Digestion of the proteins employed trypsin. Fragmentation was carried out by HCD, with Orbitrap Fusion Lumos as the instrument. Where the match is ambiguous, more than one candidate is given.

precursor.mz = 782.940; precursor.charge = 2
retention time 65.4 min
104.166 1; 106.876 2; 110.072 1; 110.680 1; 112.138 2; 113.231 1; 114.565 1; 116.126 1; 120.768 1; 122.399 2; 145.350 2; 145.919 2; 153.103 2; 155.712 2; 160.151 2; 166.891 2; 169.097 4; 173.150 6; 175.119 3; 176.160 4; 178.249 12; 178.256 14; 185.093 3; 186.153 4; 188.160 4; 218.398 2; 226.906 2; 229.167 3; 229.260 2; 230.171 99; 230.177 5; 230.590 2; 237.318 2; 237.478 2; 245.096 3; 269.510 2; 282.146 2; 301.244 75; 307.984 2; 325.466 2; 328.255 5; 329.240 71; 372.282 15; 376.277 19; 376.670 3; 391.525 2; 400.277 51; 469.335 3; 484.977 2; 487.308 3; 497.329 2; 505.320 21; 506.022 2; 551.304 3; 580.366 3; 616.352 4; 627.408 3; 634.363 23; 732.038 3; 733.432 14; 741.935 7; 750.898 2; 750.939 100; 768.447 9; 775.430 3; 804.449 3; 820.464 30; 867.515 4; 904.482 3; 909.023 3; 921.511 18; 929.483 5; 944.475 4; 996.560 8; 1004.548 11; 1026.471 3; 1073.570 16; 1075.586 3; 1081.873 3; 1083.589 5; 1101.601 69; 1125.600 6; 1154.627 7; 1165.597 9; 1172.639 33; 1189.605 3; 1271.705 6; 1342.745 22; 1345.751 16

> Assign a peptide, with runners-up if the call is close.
{"[TMT6plex]-VAPM[Oxidation]TSVEEK[TMT6plex]": "very high, 98%"}

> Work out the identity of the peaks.
m/z 750.939: parent-CH4SO 2+
m/z 230.171: intact tag
m/z 301.244: a1
m/z 329.240: b1
m/z 1101.601: y8-CH4SO
m/z 400.277: b2
m/z 1172.639: y9-CH4SO
m/z 820.464: y5
m/z 634.363: y3
m/z 505.320: y2
m/z 376.277: y1
m/z 921.511: y6
m/z 372.282: a2
m/z 733.432: y4
m/z 1004.548: y7-CH4SO
m/z 1165.597: y8
m/z 768.447: b6-CH4SO
m/z 996.560: b8-CH4SO
m/z 1125.600: b9-CH4SO
m/z 867.515: b7-CH4SO
m/z 616.352: y3-H2O
m/z 469.335: a3
m/z 580.366: b4-CH4SO
m/z 1189.605: b9
m/z 487.308: y2-H2O
m/z 904.482: y6-NH3
m/z 497.329: b3

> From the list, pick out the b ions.
b1, b2, b3 and b9.

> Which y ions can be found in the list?
y1, y2, y3, y4, y5, y6 and y8.

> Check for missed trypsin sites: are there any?
None were missed.

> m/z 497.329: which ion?
It is b3 at m/z 497.329: the first 3 residues (VAP), charge 1+.